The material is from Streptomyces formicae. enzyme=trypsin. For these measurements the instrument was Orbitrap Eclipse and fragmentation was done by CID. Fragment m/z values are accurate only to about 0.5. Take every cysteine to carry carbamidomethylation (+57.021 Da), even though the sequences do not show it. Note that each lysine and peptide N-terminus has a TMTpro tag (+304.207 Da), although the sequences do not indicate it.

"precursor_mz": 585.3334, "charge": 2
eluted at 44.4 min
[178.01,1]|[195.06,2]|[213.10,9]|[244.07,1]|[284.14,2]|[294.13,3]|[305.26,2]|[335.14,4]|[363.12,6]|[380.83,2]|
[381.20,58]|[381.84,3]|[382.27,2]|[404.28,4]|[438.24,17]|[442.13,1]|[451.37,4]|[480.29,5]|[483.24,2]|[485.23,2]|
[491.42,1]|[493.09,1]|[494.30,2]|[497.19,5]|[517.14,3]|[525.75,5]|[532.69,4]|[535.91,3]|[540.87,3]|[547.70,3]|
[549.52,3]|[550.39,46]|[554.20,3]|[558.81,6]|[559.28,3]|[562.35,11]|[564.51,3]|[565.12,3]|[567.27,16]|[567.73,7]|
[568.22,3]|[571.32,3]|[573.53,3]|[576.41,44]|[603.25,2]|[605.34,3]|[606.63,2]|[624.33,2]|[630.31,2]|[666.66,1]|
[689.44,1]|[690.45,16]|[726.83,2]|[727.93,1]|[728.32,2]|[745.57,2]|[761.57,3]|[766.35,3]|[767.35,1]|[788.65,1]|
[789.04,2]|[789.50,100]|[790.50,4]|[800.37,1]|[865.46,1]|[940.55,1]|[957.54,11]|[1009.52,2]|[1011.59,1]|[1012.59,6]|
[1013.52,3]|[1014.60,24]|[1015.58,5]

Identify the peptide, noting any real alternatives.
1. VSAQVPAGH (99%)

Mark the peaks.
213.10 [y2]; 284.14 [y3]; 381.20 [y4]; 404.28 [b1]; 480.29 [y5]; 562.35 [b3]; 576.41 [prec-H2O++]; 690.45 [b4]; 766.35 [y8]; 767.35 [y8 isotope]; 789.50 [b5]; 790.50 [b5 isotope]; 957.54 [b7]; 1014.60 [b8]; 1015.58 [b8 isotope]

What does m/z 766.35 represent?
What appears at m/z 766.35 is y8, namely the last 8 residues (SAQVPAGH), charge 1+.

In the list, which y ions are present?
y2, y3, y4, y5 and y8.